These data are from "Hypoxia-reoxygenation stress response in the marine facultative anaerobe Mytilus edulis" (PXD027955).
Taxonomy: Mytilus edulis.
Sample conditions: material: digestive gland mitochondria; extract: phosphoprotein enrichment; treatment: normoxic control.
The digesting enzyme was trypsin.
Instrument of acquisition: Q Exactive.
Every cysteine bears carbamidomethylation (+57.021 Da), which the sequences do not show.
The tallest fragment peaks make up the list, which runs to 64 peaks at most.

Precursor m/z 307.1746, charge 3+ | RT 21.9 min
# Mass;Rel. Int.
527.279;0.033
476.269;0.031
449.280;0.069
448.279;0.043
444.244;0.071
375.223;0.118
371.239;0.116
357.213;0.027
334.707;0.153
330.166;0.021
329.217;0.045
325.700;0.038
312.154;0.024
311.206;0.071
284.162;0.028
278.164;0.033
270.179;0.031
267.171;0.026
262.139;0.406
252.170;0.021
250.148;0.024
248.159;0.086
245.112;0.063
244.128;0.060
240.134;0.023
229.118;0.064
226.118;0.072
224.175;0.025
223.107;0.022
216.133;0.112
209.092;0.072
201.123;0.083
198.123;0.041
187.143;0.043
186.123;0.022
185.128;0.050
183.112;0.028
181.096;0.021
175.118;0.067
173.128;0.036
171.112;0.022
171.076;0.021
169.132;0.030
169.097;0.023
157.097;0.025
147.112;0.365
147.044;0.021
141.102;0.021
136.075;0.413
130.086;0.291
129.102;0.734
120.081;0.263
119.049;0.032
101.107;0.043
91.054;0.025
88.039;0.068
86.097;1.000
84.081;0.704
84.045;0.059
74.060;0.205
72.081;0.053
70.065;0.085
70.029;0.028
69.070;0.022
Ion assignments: 147.112 (y1), 74.060 (y1++), 262.139 (y2), 375.223 (y3), 476.269 (y4), 278.164 (y7+++), 216.133 (b2), 329.217 (b3), 444.244 (b4), 129.102 (y1-H2O), 130.086 (y1-NH3), 244.128 (y2-H2O), 245.112 (y2-NH3), 357.213 (y3-H2O), 198.123 (b2-H2O), 311.206 (b3-H2O), 527.279 (b5-H2O), 201.123 (internal LD-CO), 229.118 (internal LD), 312.154 (internal LDT-H2O), 330.166 (internal LDT), 84.081 (imm. K-NH3), 86.097 (imm. L/I), 88.039 (imm. D), 101.107 (imm. K)
Sequence: SKLDTLDK
Posterior probability: 99%
PTMs: none | Theoretical neutral mass: 918.5022 Da | Bonds covered: 7 of 7 | From protein: VWFA domain-containing protein (MEDL_41568, A0A8S3T3Z8) | Neutral mass: 918.502 Da